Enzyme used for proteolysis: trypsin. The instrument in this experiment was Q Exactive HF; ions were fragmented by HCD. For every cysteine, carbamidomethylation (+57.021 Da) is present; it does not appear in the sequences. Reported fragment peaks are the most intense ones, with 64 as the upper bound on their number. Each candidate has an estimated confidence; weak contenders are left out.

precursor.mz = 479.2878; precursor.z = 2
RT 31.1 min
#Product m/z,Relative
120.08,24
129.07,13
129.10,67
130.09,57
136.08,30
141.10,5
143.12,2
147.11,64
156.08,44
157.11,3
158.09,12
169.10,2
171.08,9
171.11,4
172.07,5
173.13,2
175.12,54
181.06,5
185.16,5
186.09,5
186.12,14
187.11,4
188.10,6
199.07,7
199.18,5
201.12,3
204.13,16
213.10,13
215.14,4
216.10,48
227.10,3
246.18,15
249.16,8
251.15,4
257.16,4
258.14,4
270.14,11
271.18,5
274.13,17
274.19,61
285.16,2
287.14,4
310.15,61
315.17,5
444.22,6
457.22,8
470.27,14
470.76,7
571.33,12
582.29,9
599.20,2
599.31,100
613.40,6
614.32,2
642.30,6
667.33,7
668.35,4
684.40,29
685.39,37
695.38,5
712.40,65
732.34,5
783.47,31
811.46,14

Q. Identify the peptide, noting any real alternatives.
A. RELAELVK
How sure: 0.95

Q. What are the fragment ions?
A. 129.10 y1-H2O | 130.09 y1-NH3 | 147.11 y1 | 246.18 y2 | 470.27 b4 | 582.29 b5-NH3 | 599.31 b5 | 684.40 a6 | 712.40 b6 | 783.47 a7 | 811.46 b7

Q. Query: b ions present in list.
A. b4, b5, b6 and b7.